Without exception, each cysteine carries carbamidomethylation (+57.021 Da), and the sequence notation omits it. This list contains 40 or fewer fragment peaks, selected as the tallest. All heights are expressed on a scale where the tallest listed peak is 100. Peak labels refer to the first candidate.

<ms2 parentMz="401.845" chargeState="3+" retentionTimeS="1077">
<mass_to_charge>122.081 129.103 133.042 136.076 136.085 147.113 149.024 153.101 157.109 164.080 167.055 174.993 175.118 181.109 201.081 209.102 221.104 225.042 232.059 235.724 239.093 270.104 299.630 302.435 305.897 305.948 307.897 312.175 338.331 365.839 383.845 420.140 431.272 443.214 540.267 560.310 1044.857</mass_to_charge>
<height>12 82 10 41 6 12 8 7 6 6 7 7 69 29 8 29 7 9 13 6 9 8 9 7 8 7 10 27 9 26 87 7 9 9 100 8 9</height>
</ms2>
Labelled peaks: 175.118 (y(1)) | 312.175 (y(2)) | 443.214 (y(3)) | 540.267 (y(4)) | 209.102 (b(2)) | 157.109 (y(1)-H2O) | 181.109 (a(2)) | 133.042 (C(cam) immonium)
Best match: HAASCHPMHR
Probability correct: 0.99
Elemental formula: C48H74N20O13S2
Calculated monoisotopic mass: 1202.5186 Da
Matched intensity: 39%
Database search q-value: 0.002
Protein match: DNA topoisomerase (Top3b, D4A9Z2)
Organism: Rattus norvegicus
Stretches of unproven order: H1-A2, A3-H6

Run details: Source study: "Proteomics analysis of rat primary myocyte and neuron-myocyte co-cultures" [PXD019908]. The sample originates from Rattus norvegicus. The protein sample was treated with trypsin for digestion. Recorded on Q Exactive.